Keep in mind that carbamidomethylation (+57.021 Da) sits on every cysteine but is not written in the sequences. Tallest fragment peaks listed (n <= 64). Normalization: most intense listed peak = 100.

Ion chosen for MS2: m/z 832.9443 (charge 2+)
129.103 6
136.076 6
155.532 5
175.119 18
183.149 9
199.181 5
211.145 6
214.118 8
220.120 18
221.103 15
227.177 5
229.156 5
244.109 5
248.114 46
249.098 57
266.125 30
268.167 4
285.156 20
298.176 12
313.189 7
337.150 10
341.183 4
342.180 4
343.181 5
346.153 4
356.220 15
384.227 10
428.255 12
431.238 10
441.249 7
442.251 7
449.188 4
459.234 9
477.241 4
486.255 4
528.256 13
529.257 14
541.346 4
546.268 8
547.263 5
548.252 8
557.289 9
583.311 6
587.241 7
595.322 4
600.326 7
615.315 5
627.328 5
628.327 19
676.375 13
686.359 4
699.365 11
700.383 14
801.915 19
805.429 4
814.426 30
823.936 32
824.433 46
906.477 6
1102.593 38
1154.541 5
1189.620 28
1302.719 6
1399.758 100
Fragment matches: 175.119 = y1 | 676.375 = y5 | 805.429 = y6 | 906.477 = y7 | 1102.593 = y9 | 1189.620 = y10 | 595.322 = y10^2 | 1302.719 = y11 | 1399.758 = y12 | 700.383 = y12^2 | 266.125 = b2 | 600.326 = b11^2 | 248.114 = b2-H2O | 249.098 = b2-NH3 | 346.153 = b3-NH3 | 459.234 = b4-NH3 | 546.268 = b5-NH3 | 486.255 = b9-H2O^2 | 823.936 = p-H2O^2 | 824.433 = p-NH3^2 | 183.149 = int PI-CO | 211.145 = int PI | 298.176 = int PIS | 136.076 = imm(Y)
Assignment: QHPISPVTEPLQYR
Chance of being right: 99%
Precursor error: +3.5 ppm
Intensity explained: 59%
Cleavages seen: 9 of 13

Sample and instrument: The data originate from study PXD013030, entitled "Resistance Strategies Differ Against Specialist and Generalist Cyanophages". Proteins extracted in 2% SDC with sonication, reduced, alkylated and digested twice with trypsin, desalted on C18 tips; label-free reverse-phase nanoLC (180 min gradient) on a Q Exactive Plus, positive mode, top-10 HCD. The sample: organism: Synechococcus; treatment: cyanophage infection. Digested with trypsin. Fragmented by HCD.